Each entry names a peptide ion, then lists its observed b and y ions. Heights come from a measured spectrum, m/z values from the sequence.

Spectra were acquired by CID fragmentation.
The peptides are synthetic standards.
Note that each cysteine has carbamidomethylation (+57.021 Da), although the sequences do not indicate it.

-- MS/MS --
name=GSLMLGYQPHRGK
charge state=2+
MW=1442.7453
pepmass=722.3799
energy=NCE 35
mass	Height	annotation
204.134	3	y2
258.145	71	b3
360.235	91	y3
389.185	55	b4
443.238	14	y7^2+
471.749	34	y8^2+
497.294	71	y4
502.269	57	b5
528.291	166	y9^2+
559.291	59	b6
593.811	94	y10^2+
594.347	1000	y5
620.816	113	b11^2+
649.327	156	b12^2+
650.353	138	y11^2+
693.869	92	y12^2+
850.413	92	b8
885.469	186	y7
942.490	681	y8
947.466	19	b9
1055.574	230	y9
1084.524	139	b10
1186.615	49	y10
1240.625	115	b11
1297.647	24	b12
1299.699	2	y11

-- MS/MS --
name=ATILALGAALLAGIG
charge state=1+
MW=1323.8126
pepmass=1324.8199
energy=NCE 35
mass	Height	annotation
399.260	1	b4
470.297	1	b5
583.381	1	b6
614.387	1	y7
685.424	1	y8
711.440	2	b8
742.446	3	y9
782.477	15	b9
855.530	2	y10
895.561	34	b10
926.567	2	y11
1008.645	79	b11
1039.651	7	y12
1079.682	163	b12
1136.704	353	b13
1152.735	24	y13
1249.788	1000	b14
1253.783	5	y14

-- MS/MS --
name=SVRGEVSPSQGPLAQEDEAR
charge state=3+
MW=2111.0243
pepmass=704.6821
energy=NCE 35
mass	Height	annotation
246.156	57	y2
265.140	2	b5^2+
310.138	2	y5^2+
343.209	17	b3
358.190	34	b7^2+
374.167	34	y6^2+
375.199	65	y3
400.230	27	b4
406.717	42	b8^2+
409.686	17	y7^2+
450.233	62	b9^2+
466.228	12	y8^2+
490.226	172	y4
514.754	591	y9^2+
529.273	48	b5
542.773	287	b11^2+
543.265	853	y10^2+
591.299	69	b12^2+
607.294	268	y11^2+
619.268	350	y5
628.341	268	b6
647.841	426	b13^2+
683.360	1000	b14^2+
699.336	40	y13^2+
715.373	413	b7
742.852	230	y14^2+
747.327	857	y6
747.389	857	b15^2+
792.387	21	y15^2+
811.910	244	b16^2+
812.426	244	b8
818.364	359	y7
856.908	4	y16^2+
869.424	88	b17^2+
885.419	24	y17^2+
899.458	132	b9
931.448	35	y8
933.945	179	b18^2+
963.469	12	y18^2+
969.464	122	b19^2+
1027.517	211	b10
1028.501	428	y9
1084.538	246	b11
1085.522	501	y10
1181.591	5	b12
1213.581	23	y11
1294.675	13	b13
1300.613	8	y12
1365.712	18	b14

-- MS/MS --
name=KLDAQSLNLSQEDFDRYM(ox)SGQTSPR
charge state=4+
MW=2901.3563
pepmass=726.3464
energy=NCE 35
mass	Height	annotation
242.186	13	b2
272.172	40	y2
294.659	12	y5^2+
322.174	16	b6^2+
323.169	11	y6^2+
357.213	28	b3
359.204	65	y3
366.685	21	y7^2+
378.716	19	b7^2+
400.193	18	y10^3+
428.250	74	b4
435.738	47	b8^2+
438.535	15	y11^3+
440.203	39	y8^2+
460.251	152	y4
487.558	26	y12^3+
492.280	342	b9^2+
521.735	42	y9^2+
525.900	18	y13^3+
535.796	170	b10^2+
556.309	98	b5
568.914	22	y14^3+
588.310	97	y5
599.785	179	y10^2+
599.825	179	b11^2+
611.600	188	y15^3+
640.611	193	y16^3+
643.341	115	b6
645.331	119	y6
657.299	186	y11^2+
664.346	387	b12^2+
675.329	61	b17^3+
678.306	172	y17^3+
716.320	123	y18^3+
721.860	1	b13^2+
730.833	50	y12^2+
732.363	137	y7
754.015	117	y19^3+
756.425	206	b7
772.358	106	b20^3+
783.026	79	y20^3+
788.346	769	y13^2+
795.394	112	b14^2+
825.712	39	y21^3+
849.391	317	y22^3+
852.868	1000	y14^2+
852.907	1000	b15^2+
870.468	275	b8
877.738	43	b23^3+
879.399	98	y8
887.733	59	y23^3+
910.089	67	b24^3+
916.897	731	y15^2+
925.428	53	y24^3+
930.958	140	b16^2+
960.413	688	y16^2+
983.552	251	b9
1012.490	157	b17^2+
1016.955	79	y17^2+
1042.462	31	y9
1070.584	86	b10
1073.977	175	y18^2+
1086.007	99	b18^2+
1129.523	39	b19^2+
1130.519	19	y19^2+
1158.034	15	b20^2+
1198.563	18	y10
1198.643	18	b11
1272.587	1	b22^2+
1273.582	2	y22^2+
1313.590	1	y11
1327.685	2	b12
1331.096	1	y23^2+
1364.630	2	b24^2+
1387.638	1	y24^2+
1442.712	3	b13
1460.659	2	y12

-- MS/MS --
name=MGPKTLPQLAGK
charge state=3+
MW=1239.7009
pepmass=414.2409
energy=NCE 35
mass	Height	annotation
138.089	1	y3^2+
147.113	16	y1
189.069	94	b2
194.631	29	y4^2+
204.134	40	y2
207.612	1	b4^2+
258.136	8	b5^2+
275.171	257	y3
286.122	18	b3
307.187	961	y6^2+
314.678	149	b6^2+
363.204	166	b7^2+
388.255	528	y4
427.234	272	b8^2+
478.300	10	y9^2+
483.776	252	b9^2+
515.265	44	b5
516.314	126	y5
519.294	101	b10^2+
526.827	516	y10^2+
547.805	26	b11^2+
555.338	1000	y11^2+
613.367	369	y6
628.349	595	b6
725.401	10	b7
726.451	5	y7
827.499	7	y8
853.460	66	b8

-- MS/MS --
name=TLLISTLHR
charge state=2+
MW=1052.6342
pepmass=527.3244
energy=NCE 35
mass	Height	annotation
175.119	120	y1
215.139	364	b2
307.174	25	y5^2+
312.178	152	y2
328.223	457	b3
363.716	106	y6^2+
420.259	639	y7^2+
425.262	191	y3
440.269	50	b8^2+
441.307	179	b4
476.801	122	y8^2+
613.342	1000	y5
629.387	71	b6
726.426	665	y6
742.471	40	b7
839.510	496	y7
879.530	159	b8

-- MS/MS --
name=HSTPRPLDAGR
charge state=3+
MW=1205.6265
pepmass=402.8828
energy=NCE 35
mass	Height	annotation
116.574	1	y2^2+
152.092	15	y3^2+
175.119	40	y1
209.606	3	y4^2+
212.103	7	b4^2+
225.098	191	b2
232.140	8	y2
266.148	1	y5^2+
290.154	137	b5^2+
303.178	638	y3
314.674	52	y6^2+
326.146	32	b3
338.680	4	b6^2+
392.725	23	y7^2+
395.222	20	b7^2+
418.204	54	y4
423.199	4	b4
441.251	264	y8^2+
452.735	213	b8^2+
488.254	24	b9^2+
491.775	431	y9^2+
516.765	51	b10^2+
531.289	111	y5
535.291	1000	y10^2+
579.300	30	b5
628.341	189	y6
676.353	1	b6

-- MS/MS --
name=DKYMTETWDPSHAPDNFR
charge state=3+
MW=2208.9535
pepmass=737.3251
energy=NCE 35
mass	Height	annotation
244.129	43	b2
276.132	5	y4^2+
320.144	12	b5^2+
322.187	20	y2
360.177	6	y6^2+
407.193	79	b3
428.707	109	y7^2+
435.189	7	b7^2+
436.230	111	y3
472.223	27	y8^2+
520.749	659	y9^2+
528.229	6	b8^2+
538.233	65	b4
551.257	20	y4
578.263	49	y10^2+
585.742	19	b9^2+
634.269	18	b10^2+
639.281	29	b5
648.310	417	y5
671.302	88	y11^2+
719.347	426	y6
721.826	120	y12^2+
746.314	33	b12^2+
768.323	50	b6
781.833	140	b13^2+
786.347	123	y13^2+
830.359	11	b14^2+
836.871	379	y14^2+
856.406	49	y7
869.371	23	b7
887.872	41	b15^2+
902.391	557	y15^2+
943.438	55	y8
983.923	1000	y16^2+
1018.428	18	b17^2+
1040.491	155	y9
1055.450	40	b8
1155.518	24	y10
1170.477	275	b9
1267.530	1	b10
1341.597	8	y11
1354.562	18	b11
1442.645	5	y12
1672.735	1	y14

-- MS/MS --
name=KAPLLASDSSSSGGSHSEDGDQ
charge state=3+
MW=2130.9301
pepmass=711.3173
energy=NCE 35
mass	Height	annotation
262.103	27	y2
262.184	27	b5^2+
297.192	1	b3
319.125	18	y3
341.218	6	b7^2+
394.146	3	y7^2+
398.732	28	b8^2+
410.276	15	b4
434.152	125	y4
442.248	25	b9^2+
466.173	28	y9^2+
485.764	23	b10^2+
494.684	26	y10^2+
523.360	40	b5
529.280	54	b11^2+
563.194	5	y5
572.796	66	b12^2+
581.716	39	y12^2+
594.397	39	b6
601.307	83	b13^2+
625.232	20	y13^2+
629.817	98	b14^2+
650.226	47	y6
668.748	85	y14^2+
673.333	61	b15^2+
726.261	13	y15^2+
741.863	53	b16^2+
769.777	28	y16^2+
785.379	48	b17^2+
787.285	18	y7
796.456	35	b8
805.296	39	y17^2+
849.900	483	b18^2+
861.838	36	y18^2+
874.317	16	y8
883.488	22	b9
907.414	225	b19^2+
931.339	53	y9
935.924	266	b20^2+
966.906	43	y20^2+
970.520	54	b10
988.360	49	y10
993.438	1000	b21^2+
1002.425	35	y21^2+
1057.552	40	b11
1075.392	20	y11
1144.584	23	b12
1162.424	8	y12
1201.606	13	b13
1249.456	2	y13
1258.627	15	b14